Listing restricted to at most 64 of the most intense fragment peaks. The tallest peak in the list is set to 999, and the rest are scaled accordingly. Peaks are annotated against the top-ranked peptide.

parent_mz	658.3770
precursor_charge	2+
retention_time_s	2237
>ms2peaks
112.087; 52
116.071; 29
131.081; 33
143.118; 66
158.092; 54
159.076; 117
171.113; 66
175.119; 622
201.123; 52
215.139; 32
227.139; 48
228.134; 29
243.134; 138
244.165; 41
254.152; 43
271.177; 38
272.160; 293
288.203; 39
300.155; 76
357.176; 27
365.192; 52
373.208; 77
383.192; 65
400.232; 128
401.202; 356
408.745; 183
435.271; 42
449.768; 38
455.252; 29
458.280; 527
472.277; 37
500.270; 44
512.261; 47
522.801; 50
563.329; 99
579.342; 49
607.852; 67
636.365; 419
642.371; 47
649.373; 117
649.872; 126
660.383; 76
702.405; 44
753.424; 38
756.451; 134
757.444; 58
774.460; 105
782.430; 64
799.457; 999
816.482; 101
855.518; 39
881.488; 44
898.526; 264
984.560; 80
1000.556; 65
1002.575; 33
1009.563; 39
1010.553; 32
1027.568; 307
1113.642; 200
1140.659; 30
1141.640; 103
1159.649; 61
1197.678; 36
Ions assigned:
- y1, 175.119
- y2, 288.203
- y3, 435.271
- y4, 563.329
- y6, 816.482
- y6++, 408.745
- y7++, 458.280
- y8++, 522.801
- y9++, 579.342
- y10++, 607.852
- b2, 159.076
- b3, 272.160
- b4, 401.202
- b5, 500.270
- b7, 753.424
- b8, 881.488
- b10, 1141.640
- y1-NH3, 158.092
- y2-NH3, 271.177
- y5-NH3, 702.405
- y6-NH3, 799.457
- y6-NH3++, 400.232
- y7-NH3, 898.526
- y7-NH3++, 449.768
- y8-NH3, 1027.568
- y9-NH3, 1140.659
- y10-NH3, 1197.678
- b3-H2O, 254.152
- b4-H2O, 383.192
- a2, 131.081
- a3, 244.165
- a4, 373.208
- a5, 472.277
- a10, 1113.642
- precursor-H2O++, 649.373
- int(GI-CO), 143.118
- int(GI), 171.113
- int(IE-CO), 215.139
- int(IE), 243.134
- int(GIE), 300.155
- int(PRQFL), 642.371
- imm R-NH3, 112.087
- precursor-H2O++ isotope, 649.872
Interpretation: TGIEVPRQFLR
Chance of being right: 99%
Error: -1.0 ppm; Explained intensity: 80%; Bond coverage: 9 of 10

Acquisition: Experimental condition: run type: standard. The method of fragmentation was HCD. Origin: chemical peptide synthesis.